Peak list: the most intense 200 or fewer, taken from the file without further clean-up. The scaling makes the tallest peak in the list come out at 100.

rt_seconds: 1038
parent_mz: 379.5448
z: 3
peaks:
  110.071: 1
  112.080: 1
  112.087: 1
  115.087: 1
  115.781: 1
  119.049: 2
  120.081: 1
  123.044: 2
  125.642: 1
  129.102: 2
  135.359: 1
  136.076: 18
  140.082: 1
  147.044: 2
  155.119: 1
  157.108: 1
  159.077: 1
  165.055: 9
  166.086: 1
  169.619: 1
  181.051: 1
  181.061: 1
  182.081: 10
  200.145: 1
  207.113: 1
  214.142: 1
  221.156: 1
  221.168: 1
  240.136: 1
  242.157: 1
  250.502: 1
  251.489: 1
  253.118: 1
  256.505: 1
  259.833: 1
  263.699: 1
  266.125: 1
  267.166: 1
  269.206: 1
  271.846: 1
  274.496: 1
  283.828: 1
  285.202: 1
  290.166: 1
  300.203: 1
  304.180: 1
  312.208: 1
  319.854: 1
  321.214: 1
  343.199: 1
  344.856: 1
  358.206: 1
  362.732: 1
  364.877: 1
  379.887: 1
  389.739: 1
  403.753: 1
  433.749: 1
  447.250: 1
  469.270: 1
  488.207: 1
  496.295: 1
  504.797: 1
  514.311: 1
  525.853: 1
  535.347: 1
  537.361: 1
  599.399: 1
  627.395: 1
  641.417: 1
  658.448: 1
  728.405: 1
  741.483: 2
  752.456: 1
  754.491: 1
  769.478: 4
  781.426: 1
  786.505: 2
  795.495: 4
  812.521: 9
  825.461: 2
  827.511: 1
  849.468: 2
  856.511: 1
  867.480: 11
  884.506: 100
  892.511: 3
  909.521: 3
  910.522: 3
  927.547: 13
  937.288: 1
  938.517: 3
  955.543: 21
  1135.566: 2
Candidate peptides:
1. RKRLSQDAY	90%
Molecular formula: C48H81N17O15; Mass error: +2.4 ppm; Matched intensity: 74%; Cleavages seen: 6 of 8; Measured neutral mass: 1135.613 Da
Annotated peaks:
884.506 → b7
955.543 → b8
136.076 → imm Y
927.547 → a8
867.480 → b7-NH3
182.081 → y1
769.478 → b6
938.517 → b8-NH3
741.483 → a6
856.511 → a7
752.456 → b6-NH3
433.749 → b7-H2O^2
321.214 → b5^2
469.270 → b8-H2O^2
221.156 → b3^2
253.118 → y2
641.417 → b5
285.202 → b2
537.361 → b4-NH3
312.208 → b5-H2O^2
112.087 → imm R-NH3

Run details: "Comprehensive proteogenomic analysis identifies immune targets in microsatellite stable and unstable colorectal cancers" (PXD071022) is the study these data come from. The sample was taken from Homo sapiens. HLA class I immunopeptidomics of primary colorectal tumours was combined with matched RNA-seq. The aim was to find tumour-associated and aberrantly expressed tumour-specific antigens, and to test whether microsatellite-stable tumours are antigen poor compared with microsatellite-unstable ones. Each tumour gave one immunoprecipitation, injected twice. Recorded for this sample: material: primary tumor tissue (colon); clinical group: colorectal adenocarcinoma; extract: HLA class I peptides (W6/32 immunoprecipitation). These are peptides measured without any protease digest. The instrument in this experiment was Orbitrap Ascend.